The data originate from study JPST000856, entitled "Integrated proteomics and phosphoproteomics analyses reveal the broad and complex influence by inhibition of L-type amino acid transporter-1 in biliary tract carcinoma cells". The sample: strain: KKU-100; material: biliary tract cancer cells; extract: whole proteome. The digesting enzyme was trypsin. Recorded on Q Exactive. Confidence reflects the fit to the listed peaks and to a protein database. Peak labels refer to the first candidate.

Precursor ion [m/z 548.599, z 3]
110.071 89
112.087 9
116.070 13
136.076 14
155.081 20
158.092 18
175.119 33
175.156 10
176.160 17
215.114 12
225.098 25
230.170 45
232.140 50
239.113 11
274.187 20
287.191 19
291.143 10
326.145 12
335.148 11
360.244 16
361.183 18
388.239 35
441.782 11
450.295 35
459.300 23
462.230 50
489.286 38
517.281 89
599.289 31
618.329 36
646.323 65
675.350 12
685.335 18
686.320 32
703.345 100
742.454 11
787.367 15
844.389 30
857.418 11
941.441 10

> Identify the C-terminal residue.
R (arginine).

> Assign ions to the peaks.
175.12 y1 +R
232.14 y2 +G
361.18 y3 +E
462.23 y4 +T
599.29 y5 +H
686.32 y6 +S
787.37 y7 +T
844.39 y8 +G
941.44 y9 +P
287.19 b1 +[TMT6plex]-G
388.24 b2 +T
517.28 b3 +E
646.32 b4 +E
703.35 b5 +G
857.42 b7 +PG
158.09 y1-NH3
215.11 y2-NH3
291.14 y5-H2O++
335.15 y6-NH3++
685.34 b5-H2O
360.24 a2
489.29 a3
618.33 a4
675.35 a5
155.08 int. GP
225.10 int. SH
239.11 int. HT
326.15 int. TSH
110.07 imm(H)
112.09 imm(R-NH3)
230.17 whole tag

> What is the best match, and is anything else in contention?
[TMT6plex]-GTEEGPGTSHTEGR
Confidence in the match: 99%

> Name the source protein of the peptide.
Tight junction-associated protein 1 (TJAP1, Q5JTD0), residues 505 to 518.

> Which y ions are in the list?
y1, y2, y3, y4, y5, y6, y7, y8 and y9.

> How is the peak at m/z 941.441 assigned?
m/z 941.441 corresponds to y9, i.e. the last 9 residues (PGTSHTEGR), charge 1+.